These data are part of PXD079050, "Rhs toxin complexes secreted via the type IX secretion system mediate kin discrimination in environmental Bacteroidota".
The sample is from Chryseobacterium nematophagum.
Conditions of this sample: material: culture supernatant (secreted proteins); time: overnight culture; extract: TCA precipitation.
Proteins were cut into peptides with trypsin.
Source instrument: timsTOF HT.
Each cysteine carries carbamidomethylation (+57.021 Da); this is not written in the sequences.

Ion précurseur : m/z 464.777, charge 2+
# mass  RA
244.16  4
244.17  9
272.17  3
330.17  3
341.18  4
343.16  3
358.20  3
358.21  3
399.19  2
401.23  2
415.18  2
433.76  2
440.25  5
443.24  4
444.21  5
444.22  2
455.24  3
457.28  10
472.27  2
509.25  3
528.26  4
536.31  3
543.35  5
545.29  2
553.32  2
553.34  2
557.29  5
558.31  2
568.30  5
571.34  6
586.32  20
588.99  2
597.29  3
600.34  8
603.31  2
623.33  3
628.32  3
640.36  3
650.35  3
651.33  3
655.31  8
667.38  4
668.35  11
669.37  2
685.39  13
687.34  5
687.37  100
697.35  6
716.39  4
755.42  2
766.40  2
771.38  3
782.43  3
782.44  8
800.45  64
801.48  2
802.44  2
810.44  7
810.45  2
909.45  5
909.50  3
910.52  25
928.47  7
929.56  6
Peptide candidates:
1. KLTEVNPK (99%)
Mods: none | Chemical formula: C41H73N11O13 | Theoretical neutral mass: 927.5389 Da | Explained intensity: 63% | Cleavage: one end was not made by the enzyme
Ion assignments:
| m/z | ion |
|---|---|
| 244.17 | y2 |
| 358.20 | y3 |
| 457.28 | y4 |
| 586.32 | y5 |
| 687.37 | y6 |
| 800.45 | y7 |
| 472.27 | b4 |
| 571.34 | b5 |
| 685.39 | b6 |
| 782.44 | b7 |
| 341.18 | y3-NH3 |
| 440.25 | y4-NH3 |
| 568.30 | y5-H2O |
| 455.24 | b4-NH3 |
| 553.34 | b5-H2O |
| 667.38 | b6-H2O |
| 668.35 | b6-NH3 |
| 543.35 | a5 |
| 330.17 | TEV internal |
| 343.16 | EVN internal |
| 444.21 | TEVN internal |